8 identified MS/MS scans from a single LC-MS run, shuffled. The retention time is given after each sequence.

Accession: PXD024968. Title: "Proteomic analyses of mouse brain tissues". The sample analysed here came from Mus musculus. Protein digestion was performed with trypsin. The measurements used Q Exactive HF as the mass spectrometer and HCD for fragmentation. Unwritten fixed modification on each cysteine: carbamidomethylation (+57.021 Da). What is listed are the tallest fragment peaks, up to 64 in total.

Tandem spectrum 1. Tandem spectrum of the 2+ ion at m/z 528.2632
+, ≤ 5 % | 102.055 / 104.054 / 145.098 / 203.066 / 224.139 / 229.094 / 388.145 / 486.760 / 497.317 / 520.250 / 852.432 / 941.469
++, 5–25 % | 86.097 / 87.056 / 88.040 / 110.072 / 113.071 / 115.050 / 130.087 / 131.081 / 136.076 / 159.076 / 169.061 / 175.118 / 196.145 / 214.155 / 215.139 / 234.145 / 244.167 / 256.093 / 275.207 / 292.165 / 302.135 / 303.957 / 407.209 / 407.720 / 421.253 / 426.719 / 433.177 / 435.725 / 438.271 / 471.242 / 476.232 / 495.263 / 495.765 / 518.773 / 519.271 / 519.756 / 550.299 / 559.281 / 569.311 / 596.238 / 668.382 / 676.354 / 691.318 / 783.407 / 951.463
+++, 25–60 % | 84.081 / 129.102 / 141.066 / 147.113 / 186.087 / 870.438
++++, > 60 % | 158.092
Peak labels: 147.113 y1 +K, 275.207 y2 +K, 438.271 y3 +Y, 569.311 y4 +M, 668.382 y5 +V, 783.407 y6 +D, 870.438 y7 +S, 435.725 y7++, 941.469 y8 +A, 471.242 y8++, 186.087 b2 +NA, 388.145 b4 +SD, 129.102 y1-H2O, 130.087 y1-NH3, 852.432 y7-H2O, 426.719 y7-H2O++, 169.061 b2-NH3, 256.093 b3-NH3, 87.056 a1, 158.092 a2, 131.081 AS-CO internal, 141.066 AS-H2O internal, 159.076 AS internal, 203.066 SD internal, 292.165 YK internal, 302.135 SDV internal, 433.177 SDVM internal, 84.081 imm(K-NH3), 88.040 imm(D), 104.054 imm(M), 136.076 imm(Y)
Candidate: NASDVMYKK (very high)
RT (min): 14.1

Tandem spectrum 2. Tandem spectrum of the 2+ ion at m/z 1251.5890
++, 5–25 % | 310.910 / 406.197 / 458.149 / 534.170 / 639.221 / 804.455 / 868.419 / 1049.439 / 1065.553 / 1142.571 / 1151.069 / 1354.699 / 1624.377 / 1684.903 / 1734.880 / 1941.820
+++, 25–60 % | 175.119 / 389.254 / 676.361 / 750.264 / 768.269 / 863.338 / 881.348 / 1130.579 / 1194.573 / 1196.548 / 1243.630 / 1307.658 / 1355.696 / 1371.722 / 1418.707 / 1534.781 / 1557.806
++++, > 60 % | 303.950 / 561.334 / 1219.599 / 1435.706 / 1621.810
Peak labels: 175.119 y1 +R, 389.254 y3 +TI, 561.334 y5 +TA, 676.361 y6 +D, 804.455 y7 +K, 1194.573 y10 +ENM(+15.99), 1307.658 y11 +I, 1435.706 y12 +Q, 1534.781 y13 +V, 1621.810 y14 +S, 1734.880 y15 +L, 639.221 b6, 768.269 b7 +E, 881.348 b8 +L, 1941.820 b17, 1130.579 y10-CH4SO, 1371.722 y12-CH4SO, 1418.707 y12-NH3, 458.149 b5-H2O, 750.264 b7-H2O, 863.338 b8-H2O, 1049.439 b10-H2O, 406.197 YEL internal
Candidate: SDSGEYELSVQIENM(+15.99)KDTATIR (very high)
RT (min): 53.1

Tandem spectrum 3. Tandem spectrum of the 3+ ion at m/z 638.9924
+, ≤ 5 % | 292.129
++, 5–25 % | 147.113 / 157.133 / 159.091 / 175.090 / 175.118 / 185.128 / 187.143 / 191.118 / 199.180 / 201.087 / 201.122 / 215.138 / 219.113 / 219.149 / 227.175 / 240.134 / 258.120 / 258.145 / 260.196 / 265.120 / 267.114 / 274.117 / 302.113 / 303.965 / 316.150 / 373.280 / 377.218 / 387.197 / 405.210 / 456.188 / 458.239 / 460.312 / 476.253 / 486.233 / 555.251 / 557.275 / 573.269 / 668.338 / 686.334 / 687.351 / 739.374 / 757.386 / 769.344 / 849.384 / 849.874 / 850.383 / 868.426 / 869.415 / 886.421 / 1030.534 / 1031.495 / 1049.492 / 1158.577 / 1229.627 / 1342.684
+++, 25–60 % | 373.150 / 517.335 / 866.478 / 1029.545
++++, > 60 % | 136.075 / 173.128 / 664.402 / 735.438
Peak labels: 147.113 y1 +K, 260.196 y2 +L, 373.280 y3 +L, 187.143 y3++, 460.312 y4 +S, 517.335 y5 +G, 664.402 y6 +F, 735.438 y7 +A, 866.478 y8 +M, 1029.545 y9 +Y, 1158.577 y10 +E, 1229.627 y11 +A, 201.122 b2 +TV, 316.150 b3 +D, 573.269 b5 +WA, 757.386 b7 +LA, 886.421 b8 +E, 1049.492 b9 +Y, 555.251 b5-H2O, 668.338 b6-H2O, 739.374 b7-H2O, 868.426 b8-H2O, 1031.495 b9-H2O, 173.128 a2, 157.133 AL-CO internal, 185.128 AL internal, 191.118 AF-CO internal, 199.180 LL-CO internal, 201.087 AE internal, 219.113 AF internal, 227.175 LL internal, 240.134 GSL-H2O internal, 258.145 GSL internal, 274.117 DW-CO internal, 292.129 FGS internal, 302.113 DW internal, 373.150 DWA internal, 405.210 FGSL internal, 486.233 DWAL internal, 136.075 imm(Y), 159.091 imm(W)
Candidate: TVDWALAEYMAFGSLLK (very high)
RT (min): 90.8

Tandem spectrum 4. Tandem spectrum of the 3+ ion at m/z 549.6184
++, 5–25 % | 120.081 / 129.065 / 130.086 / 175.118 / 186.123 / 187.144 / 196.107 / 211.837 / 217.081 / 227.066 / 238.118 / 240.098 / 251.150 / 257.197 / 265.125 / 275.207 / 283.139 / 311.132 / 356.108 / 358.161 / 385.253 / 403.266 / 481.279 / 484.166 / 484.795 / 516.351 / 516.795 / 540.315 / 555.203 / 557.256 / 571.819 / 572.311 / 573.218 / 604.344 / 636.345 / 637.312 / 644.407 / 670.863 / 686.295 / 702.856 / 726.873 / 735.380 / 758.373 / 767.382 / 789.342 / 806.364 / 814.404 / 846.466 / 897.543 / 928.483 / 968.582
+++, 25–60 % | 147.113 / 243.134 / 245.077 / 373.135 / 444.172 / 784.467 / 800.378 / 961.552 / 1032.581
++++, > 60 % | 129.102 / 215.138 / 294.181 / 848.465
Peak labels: 147.113 y1 +K, 275.207 y2 +K, 403.266 y3 +Q, 516.351 y4 +L, 644.407 y5 +Q, 848.465 y7 +GM(+15.99), 961.552 y8 +L, 481.279 y8++, 1032.581 y9 +A, 516.795 y9++, 702.856 y12++ +DEQ, 767.382 y13++ +E, 243.134 b2 +IE, 358.161 b3 +D, 686.295 b6 +EQA, 129.102 y1-H2O, 130.086 y1-NH3, 257.197 y2-H2O, 385.253 y3-H2O, 784.467 y7-CH4SO, 968.582 y9-CH4SO, 484.795 y9-CH4SO++, 572.311 y10-NH3++, 636.345 y11-H2O++, 670.863 y12-CH4SO++, 735.380 y13-CH4SO++, 758.373 y13-H2O++, 215.138 a2, 217.081 ED-CO internal, 227.066 ED-H2O internal, 245.077 ED internal, 373.135 DEQ internal, 444.172 DEQA internal
Candidate: IEDEQALGM(+15.99)QLQKK (very high)
RT (min): 31.9

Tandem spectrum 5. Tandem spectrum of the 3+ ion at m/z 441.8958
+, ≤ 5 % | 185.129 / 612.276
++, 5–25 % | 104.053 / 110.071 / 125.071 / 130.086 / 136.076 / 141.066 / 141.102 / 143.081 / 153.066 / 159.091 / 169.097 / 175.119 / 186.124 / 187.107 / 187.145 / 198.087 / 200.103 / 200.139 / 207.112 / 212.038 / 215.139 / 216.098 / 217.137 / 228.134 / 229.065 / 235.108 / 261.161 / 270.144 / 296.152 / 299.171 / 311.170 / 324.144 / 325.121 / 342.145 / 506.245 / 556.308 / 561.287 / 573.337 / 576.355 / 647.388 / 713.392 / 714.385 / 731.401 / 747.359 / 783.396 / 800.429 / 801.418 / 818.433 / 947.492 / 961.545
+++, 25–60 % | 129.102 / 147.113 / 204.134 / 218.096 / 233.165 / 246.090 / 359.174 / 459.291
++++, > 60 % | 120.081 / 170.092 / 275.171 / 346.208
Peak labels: 147.113 y1 +K, 204.134 y2 +G, 275.171 y3 +A, 346.208 y4 +A, 459.291 y5 +I, 573.337 y6 +N, 731.401 y8 +GT, 818.433 y9 +S, 246.090 b2 +NM, 359.174 b3 +L, 506.245 b4 +F, 129.102 y1-H2O, 130.086 y1-NH3, 186.124 y2-H2O, 187.107 y2-NH3, 556.308 y6-NH3, 713.392 y8-H2O, 800.429 y9-H2O, 947.492 y10-H2O, 229.065 b2-NH3, 342.145 b3-NH3, 218.096 a2, 143.081 AA internal, 185.129 IA internal, 198.087 TN-H2O internal, 200.103 AAG internal, 200.139 NI-CO internal, 207.112 FS-CO internal, 216.098 TN internal, 228.134 NI internal, 233.165 LF-CO internal, 235.108 FS internal, 261.161 LF internal, 299.171 NIA internal, 104.053 imm(M), 120.081 imm(F)
Candidate: NMLFSGTNIAAGK (very high)
RT (min): 53.9

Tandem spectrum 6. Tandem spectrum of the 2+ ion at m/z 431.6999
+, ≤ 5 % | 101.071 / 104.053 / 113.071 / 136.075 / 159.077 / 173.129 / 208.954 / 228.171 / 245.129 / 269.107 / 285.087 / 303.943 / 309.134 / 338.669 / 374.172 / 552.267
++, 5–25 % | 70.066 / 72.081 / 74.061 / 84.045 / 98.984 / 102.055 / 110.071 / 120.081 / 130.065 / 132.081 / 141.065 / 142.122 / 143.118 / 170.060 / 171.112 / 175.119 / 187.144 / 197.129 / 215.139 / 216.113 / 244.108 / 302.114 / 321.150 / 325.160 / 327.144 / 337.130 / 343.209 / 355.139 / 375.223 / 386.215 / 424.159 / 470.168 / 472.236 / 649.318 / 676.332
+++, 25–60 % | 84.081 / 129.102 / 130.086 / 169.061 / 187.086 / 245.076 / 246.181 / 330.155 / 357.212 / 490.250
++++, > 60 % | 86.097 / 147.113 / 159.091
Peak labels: 147.113 y1 +K, 246.181 y2 +V, 375.223 y3 +E, 490.250 y4 +D, 676.332 y5 +W, 338.669 y5++, 129.102 y1-H2O, 130.086 y1-NH3, 228.171 y2-H2O, 357.212 y3-H2O, 472.236 y4-H2O, 330.155 y5-NH3++, 169.061 b2-H2O, 355.139 b3-H2O, 470.168 b4-H2O, 102.055 a1, 159.077 a2, 216.113 GW-CO internal, 244.108 GW internal, 245.076 DE internal, 302.114 WD internal, 72.081 imm(V), 84.045 imm(E-H2O), 84.081 imm(K-NH3), 159.091 imm(W)
Candidate: EGWDEVK (very high)
RT (min): 31.4

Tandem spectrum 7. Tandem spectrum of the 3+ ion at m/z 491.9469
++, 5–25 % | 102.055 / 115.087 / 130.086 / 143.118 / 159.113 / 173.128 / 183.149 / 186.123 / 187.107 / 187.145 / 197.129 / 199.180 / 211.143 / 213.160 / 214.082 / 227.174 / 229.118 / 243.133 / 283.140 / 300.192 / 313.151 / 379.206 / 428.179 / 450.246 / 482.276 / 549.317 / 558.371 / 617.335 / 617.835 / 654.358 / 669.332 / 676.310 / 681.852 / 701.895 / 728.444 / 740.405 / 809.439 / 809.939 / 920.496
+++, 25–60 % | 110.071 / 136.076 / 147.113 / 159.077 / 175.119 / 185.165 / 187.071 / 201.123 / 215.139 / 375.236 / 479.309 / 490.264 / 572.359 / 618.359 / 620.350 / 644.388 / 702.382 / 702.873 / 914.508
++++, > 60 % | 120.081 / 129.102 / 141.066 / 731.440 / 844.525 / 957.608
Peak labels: 175.119 y1 +R, 375.236 y3 +VT, 490.264 y4 +D, 618.359 y5 +K, 731.440 y6 +I, 844.525 y7 +I, 957.608 y8 +L, 479.309 y8++, 572.359 y10++ +SV, 644.388 y12++ +GS, 701.895 y13++ +D, 187.071 b2 +AD, 159.077 a2, 300.192 SVL internal
Candidate: ADGSSVLIIKDVTR (very high)
RT (min): 48.2

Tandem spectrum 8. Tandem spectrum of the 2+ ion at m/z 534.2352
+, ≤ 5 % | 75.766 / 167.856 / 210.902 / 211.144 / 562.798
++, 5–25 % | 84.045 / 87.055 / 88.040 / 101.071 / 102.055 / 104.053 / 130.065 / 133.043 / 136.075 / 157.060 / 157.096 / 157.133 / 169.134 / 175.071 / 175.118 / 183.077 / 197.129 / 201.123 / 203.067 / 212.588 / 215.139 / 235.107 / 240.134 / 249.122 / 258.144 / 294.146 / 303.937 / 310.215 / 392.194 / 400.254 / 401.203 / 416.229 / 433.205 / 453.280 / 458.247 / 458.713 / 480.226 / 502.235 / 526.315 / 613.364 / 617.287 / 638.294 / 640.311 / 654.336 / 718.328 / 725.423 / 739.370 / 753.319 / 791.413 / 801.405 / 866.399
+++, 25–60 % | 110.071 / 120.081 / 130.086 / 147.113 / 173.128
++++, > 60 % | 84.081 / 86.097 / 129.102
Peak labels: 147.113 y1 +K, 294.146 y2 +M(+15.99), 480.226 y3 +W, 617.287 y4 +H, 718.328 y5 +T, 433.205 y6++ +F, 203.067 b2 +SD, 129.102 y1-H2O, 130.086 y1-NH3, 416.229 y3-CH4SO, 654.336 y5-CH4SO, 801.405 y6-CH4SO, 401.203 y6-CH4SO++, 175.071 a2, 502.235 parent-CH4SO++, 84.081 imm(K-NH3), 88.040 imm(D), 104.053 imm(M), 110.071 imm(H), 120.081 imm(F)
Candidate: SDFTHWM(+15.99)K (very high)
RT (min): 29.5